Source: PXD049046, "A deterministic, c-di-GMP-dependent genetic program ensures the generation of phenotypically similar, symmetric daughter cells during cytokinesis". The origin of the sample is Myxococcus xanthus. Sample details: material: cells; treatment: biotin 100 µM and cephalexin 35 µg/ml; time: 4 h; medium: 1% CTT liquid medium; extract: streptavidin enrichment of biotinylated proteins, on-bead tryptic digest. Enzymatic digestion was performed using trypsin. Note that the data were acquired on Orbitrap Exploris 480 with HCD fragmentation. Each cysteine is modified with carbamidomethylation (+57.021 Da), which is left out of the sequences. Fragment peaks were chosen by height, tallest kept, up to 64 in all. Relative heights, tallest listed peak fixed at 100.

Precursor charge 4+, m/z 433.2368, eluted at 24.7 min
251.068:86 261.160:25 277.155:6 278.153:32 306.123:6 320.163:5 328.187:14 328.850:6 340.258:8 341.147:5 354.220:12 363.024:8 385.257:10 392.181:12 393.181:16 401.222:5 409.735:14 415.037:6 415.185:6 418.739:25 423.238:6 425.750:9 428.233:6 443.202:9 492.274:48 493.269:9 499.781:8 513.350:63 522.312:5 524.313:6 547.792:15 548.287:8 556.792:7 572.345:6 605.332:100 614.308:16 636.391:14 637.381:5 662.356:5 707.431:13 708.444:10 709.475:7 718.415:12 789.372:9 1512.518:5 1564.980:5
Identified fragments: 513.350 is y4, 707.431 is y6 +GH, 354.220 is y6^2, 418.739 is y7^2 +E, 492.274 is y8^2 +F, 556.792 is y9^2 +E, 614.308 is y10^2 +D, 340.258 is b3 +ILL, 409.735 is y7-H2O^2, 547.792 is y9-H2O^2, 548.287 is y9-NH3^2, 392.181 is int. LYD
Suggested sequence: ILLYDEFEGHPLRK
Conf.: 0.99
PTMs: none
Elemental formula: C81H124N20O22
Monoisotopic mass: 1728.9199 Da
Error: -1.0 ppm
Share of listed intensity explained: 34%
Bond coverage: 7 of 13
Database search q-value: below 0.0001
From protein: NADH-quinone oxidoreductase subunit C (nuoC, A0A4Y6CT84)
Residues the ladder does not order: G9-H10, P11-K14